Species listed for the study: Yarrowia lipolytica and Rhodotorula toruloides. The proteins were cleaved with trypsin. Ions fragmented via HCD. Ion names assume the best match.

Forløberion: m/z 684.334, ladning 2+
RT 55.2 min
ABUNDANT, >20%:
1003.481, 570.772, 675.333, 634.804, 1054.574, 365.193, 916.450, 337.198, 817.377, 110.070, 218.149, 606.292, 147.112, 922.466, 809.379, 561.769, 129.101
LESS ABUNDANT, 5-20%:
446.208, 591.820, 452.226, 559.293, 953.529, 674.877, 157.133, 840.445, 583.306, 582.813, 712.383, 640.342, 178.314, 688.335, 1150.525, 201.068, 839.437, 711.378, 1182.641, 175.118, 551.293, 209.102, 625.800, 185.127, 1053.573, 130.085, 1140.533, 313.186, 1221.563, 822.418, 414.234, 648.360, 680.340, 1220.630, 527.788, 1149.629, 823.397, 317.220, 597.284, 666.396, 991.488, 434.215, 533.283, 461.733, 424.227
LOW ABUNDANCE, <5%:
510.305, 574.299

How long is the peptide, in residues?
It contains 12 residues.

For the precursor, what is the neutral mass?
M = (m/z − 1.00728) × 2 = 1366.653 Da.

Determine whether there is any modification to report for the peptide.
Yes, the peptide carries N-ethylmaleimide on C10.

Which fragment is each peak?
147.11  y(1)
218.15  y(2)
446.21  y(3)
559.29  y(4)
688.34  y(5)
817.38  y(6)
916.45  y(7)
1003.48  y(8)
1140.53  y(9)
570.77  y(9)²⁺
606.29  y(10)²⁺
634.80  y(11)²⁺
365.19  b(4)
452.23  b(5)
551.29  b(6)
680.34  b(7)
809.38  b(8)
922.47  b(9)
461.73  b(9)²⁺
1150.53  b(10)
1221.56  b(11)
130.09  y(1)-NH3
561.77  y(9)-H2O²⁺
597.28  y(10)-H2O²⁺
625.80  y(11)-H2O²⁺
434.22  b(5)-H2O
533.28  b(6)-H2O
129.10  a(2)
337.20  a(4)
675.33  prec-H2O²⁺
209.10  internal AH
110.07  immonium H

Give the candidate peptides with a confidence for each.
VGAHSVEELC(nem)AK
Confidence: 99%

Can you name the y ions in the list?
y1, y2, y3, y4, y5, y6, y7, y8, y9, y10 and y11.

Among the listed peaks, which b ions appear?
b4, b5, b6, b7, b8, b9, b10 and b11.